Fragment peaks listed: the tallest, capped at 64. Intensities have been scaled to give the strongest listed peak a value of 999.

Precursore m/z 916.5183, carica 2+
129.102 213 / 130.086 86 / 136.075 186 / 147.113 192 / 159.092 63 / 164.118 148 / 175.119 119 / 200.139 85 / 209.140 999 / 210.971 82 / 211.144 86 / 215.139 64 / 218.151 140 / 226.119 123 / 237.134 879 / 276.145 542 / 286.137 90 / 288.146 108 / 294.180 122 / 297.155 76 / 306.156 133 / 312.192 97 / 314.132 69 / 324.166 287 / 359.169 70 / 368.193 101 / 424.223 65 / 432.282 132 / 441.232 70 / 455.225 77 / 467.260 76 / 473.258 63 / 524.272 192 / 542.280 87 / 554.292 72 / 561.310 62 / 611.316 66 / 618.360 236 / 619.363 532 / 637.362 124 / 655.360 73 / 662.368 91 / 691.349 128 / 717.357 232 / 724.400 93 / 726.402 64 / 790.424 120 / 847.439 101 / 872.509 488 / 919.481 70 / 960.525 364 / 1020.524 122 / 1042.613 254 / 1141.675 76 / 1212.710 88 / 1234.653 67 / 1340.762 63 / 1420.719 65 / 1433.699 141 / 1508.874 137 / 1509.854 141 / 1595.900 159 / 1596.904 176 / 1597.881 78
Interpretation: HVSPAGAAVGLPLTETLAK [99%]
Molecular formula: C82H138N22O25
Error: +0.9 ppm
Explained intensity: 62%
Precursor neutral mass: 1831.022 Da
Order not fixed by the main ion series: H1-V2, P4-A5, G6-A7, P12-L13, T14-E15, T16-L17
Labelled peaks:
a2 209.140
b2 237.134
y8 872.509
b11 960.525
b3 324.166
y10 1042.613
y1-H2O 129.102
y1 147.113
y17 isotope 1596.904
y17 1595.900
y2 218.151
y16 1508.874
b3-H2O 306.156
y4 432.282
b8 691.349
int. PAG 226.119
int. PLT-H2O 294.180
b9 790.424
int. PAGAA 368.193
b10 847.439
int. PLT 312.192
y6 662.368
y12 1212.710
int. PLTET 542.280
y1-NH3 130.086
int. LP 211.144
y2-H2O 200.139
int. PAGAAV 467.260
int. PAGA 297.155
y11 1141.675
int. PLTETL 655.360
int. PLTE 441.232
b10++ 424.223
int. LT 215.139
y14 1340.762

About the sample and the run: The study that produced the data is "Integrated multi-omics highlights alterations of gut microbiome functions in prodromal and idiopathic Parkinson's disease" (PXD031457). Experimental condition: organism: human gut metagenome; material: feces. Digestion of the proteins employed trypsin. Measurements were performed with Q Exactive HF as the instrument.